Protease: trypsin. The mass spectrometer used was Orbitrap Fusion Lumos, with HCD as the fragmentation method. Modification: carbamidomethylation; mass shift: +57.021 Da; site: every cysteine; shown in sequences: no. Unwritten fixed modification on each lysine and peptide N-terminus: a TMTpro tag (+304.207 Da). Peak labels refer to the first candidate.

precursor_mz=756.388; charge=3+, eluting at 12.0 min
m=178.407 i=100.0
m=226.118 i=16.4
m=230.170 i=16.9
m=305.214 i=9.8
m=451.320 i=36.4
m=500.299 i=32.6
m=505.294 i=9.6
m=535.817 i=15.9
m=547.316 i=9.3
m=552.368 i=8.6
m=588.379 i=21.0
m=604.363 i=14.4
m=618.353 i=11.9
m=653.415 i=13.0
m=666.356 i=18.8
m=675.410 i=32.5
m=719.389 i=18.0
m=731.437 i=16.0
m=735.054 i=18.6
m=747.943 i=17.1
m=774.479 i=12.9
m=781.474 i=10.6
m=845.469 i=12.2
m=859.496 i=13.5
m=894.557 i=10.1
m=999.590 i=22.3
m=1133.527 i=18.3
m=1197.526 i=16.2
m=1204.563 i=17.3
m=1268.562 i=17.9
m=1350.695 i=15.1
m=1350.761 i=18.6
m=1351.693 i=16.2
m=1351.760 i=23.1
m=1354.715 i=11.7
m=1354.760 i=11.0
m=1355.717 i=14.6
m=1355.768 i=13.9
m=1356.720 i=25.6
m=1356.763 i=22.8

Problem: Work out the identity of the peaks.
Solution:
- y1, 451.320
- y2, 588.379
- y3, 675.410
- y4, 774.479
- y6, 999.590
- y6++, 500.299
- y7++, 535.817
- b2, 505.294
- b3, 604.363
- b4, 719.389
- b8, 1197.526
- b9, 1268.562
- b8-CH4SO, 1133.527
- b9-CH4SO, 1204.563
- precursor-CH4SO+++, 735.054
- cleaved tag, 305.214

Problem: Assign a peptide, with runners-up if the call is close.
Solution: AEVDM[+15.9949]DTDAPQVSHK
P(correct): 0.99

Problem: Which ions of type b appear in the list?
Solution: b2, b3, b4, b8 and b9.

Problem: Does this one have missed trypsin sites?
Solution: There are none.

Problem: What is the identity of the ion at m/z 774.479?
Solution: That's y4 at m/z 774.479, in other words the last 4 residues (VSHK), charge 1+.